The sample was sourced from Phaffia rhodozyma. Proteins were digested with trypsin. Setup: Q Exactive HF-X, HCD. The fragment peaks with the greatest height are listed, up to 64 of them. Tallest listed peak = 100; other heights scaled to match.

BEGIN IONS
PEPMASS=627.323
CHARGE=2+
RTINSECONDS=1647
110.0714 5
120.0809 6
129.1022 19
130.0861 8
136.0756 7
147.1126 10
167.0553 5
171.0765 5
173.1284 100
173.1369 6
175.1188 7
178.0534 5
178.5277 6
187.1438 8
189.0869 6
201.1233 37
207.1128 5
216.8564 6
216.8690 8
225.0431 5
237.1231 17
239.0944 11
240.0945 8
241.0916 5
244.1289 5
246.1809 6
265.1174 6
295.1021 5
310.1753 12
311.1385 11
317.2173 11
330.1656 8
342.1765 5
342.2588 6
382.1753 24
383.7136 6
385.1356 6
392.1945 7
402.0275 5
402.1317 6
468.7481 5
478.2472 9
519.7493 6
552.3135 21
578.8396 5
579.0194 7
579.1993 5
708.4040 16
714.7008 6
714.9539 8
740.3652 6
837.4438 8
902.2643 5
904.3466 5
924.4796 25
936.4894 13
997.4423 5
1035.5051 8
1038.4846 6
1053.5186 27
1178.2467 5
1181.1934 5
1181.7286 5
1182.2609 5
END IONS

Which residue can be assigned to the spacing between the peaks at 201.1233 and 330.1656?
A residue mass of 129.0426, that of glutamate (E), matches the observed gap of 129.0423.

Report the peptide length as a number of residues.
Length: 10 residues.

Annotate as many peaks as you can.
129.1022 [y1-H2O], 130.0861 [y1-NH3], 136.0756 [imm. Y], 147.1126 [y1], 173.1284 [a2], 201.1233 [b2], 310.1753 [y2], 330.1656 [b3], 552.3135 [y3], 708.4040 [y5], 837.4438 [y6], 924.4796 [y7], 1035.5051 [y8-H2O], 1053.5186 [y8]

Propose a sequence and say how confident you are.
SIESEGVK(+114.04)YK
P(correct): 0.99

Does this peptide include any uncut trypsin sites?
Missed cleavages: none.